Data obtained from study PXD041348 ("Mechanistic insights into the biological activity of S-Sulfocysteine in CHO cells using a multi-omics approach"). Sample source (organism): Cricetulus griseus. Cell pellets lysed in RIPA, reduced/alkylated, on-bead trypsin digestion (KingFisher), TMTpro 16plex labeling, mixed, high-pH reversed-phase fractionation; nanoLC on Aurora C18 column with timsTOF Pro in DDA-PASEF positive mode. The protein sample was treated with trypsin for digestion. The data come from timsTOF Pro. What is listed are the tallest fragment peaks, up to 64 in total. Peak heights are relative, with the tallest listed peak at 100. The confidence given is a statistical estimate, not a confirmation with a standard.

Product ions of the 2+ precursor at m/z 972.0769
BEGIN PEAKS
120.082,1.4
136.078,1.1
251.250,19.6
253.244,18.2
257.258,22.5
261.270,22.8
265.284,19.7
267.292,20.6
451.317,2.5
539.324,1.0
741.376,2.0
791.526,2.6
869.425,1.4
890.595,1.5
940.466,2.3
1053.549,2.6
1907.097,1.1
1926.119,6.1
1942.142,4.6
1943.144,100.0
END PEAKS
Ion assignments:
m/z 451.317: y1
m/z 741.376: b4
m/z 791.526: y4
m/z 869.425: b5
m/z 890.595: y5
m/z 940.466: b6
m/z 1053.549: b7
m/z 1943.144: precursor
Peptide: (+304.21)-AYSDQAIVNLLK(+304.21) (prob. 0.90)
Mods: a TMTpro tag on the N-terminus and a TMTpro tag on K12
Mass error: +0.4 ppm
Matched intensity: 45%
Cleavages seen: 6 of 11
Residues whose order the peaks leave open: A1-D4, N9-L11